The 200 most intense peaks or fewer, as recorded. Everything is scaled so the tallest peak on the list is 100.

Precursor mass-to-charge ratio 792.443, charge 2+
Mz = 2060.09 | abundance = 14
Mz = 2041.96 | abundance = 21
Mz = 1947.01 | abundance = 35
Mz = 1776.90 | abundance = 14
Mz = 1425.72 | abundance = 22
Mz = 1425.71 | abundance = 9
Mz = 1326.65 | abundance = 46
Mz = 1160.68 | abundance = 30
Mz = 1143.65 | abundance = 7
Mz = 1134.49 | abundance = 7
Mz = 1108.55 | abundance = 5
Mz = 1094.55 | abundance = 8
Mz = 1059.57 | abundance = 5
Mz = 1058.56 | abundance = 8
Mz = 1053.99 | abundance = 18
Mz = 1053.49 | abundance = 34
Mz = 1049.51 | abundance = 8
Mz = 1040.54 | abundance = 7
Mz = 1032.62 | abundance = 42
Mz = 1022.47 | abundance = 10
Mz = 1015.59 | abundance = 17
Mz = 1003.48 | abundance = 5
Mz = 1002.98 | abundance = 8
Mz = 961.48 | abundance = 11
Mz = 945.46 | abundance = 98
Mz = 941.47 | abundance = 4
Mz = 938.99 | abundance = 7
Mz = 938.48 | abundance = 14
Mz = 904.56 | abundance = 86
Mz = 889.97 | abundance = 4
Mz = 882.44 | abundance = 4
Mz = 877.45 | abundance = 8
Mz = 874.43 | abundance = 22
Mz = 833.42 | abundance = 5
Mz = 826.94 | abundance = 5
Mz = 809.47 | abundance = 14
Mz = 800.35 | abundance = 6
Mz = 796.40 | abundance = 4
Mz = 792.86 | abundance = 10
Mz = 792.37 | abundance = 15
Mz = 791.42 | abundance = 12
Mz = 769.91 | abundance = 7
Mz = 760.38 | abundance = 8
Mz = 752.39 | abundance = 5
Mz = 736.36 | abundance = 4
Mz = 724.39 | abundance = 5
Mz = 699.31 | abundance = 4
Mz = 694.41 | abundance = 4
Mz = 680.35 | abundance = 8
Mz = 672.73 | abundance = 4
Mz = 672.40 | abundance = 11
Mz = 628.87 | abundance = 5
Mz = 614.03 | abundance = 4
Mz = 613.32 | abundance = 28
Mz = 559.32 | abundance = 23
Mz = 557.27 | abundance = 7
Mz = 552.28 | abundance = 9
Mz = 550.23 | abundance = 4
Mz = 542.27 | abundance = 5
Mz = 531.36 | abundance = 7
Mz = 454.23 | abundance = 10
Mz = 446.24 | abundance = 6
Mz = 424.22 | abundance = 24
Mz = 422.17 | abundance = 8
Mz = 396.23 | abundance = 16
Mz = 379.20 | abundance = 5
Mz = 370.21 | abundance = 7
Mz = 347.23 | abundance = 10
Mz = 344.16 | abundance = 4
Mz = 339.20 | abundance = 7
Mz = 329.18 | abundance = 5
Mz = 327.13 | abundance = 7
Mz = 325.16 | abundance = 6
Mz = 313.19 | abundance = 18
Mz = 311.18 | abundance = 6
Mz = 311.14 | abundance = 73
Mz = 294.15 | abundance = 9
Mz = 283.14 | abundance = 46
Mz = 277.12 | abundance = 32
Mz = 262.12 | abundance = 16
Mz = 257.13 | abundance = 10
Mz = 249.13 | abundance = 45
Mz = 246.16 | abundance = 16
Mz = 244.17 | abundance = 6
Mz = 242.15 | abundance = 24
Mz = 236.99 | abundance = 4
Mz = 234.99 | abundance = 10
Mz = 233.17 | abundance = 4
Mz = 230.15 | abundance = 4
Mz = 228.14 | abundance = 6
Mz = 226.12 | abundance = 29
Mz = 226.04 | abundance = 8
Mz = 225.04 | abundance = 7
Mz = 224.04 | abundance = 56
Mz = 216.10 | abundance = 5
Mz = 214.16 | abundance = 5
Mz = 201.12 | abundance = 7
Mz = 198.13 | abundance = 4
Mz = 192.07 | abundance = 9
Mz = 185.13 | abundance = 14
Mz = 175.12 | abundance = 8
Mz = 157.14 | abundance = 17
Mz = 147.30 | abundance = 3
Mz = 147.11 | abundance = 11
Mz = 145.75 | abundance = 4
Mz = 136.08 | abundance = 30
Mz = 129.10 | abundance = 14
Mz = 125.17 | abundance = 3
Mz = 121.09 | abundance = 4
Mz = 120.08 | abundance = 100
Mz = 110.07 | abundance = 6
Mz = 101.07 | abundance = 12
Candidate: N(-nh3)GGVLQQPLYALTVK
Match confidence: favoured
Precursor neutral mass: 1582.871 Da
Peak labels: 904.56 [y8+] | 311.14 [b4+] | 283.14 [a4+] | 1032.62 [y9+] | 136.08 [Y immonium] | 1160.68 [y10+] | 424.22 [b5+] | 1015.59 [y9-NH3+] | 396.23 [a5+] | 129.10 [y1-H2O+] | 101.07 [Q immonium] | 147.11 [y1+] | 347.23 [y3+] | 552.28 [b6+] | 680.35 [b7+] | 1143.65 [y10-NH3+] | 531.36 [y5+] | 370.21 [int(LQQ)] | 628.87 [y11-NH3++]

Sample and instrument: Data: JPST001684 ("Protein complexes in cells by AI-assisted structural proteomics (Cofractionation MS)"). Sample: Bacillus subtilis subsp. subtilis str. 168. Sample details: strain: 168. enzyme=trypsin. The experiment used Q Exactive as its mass spectrometer.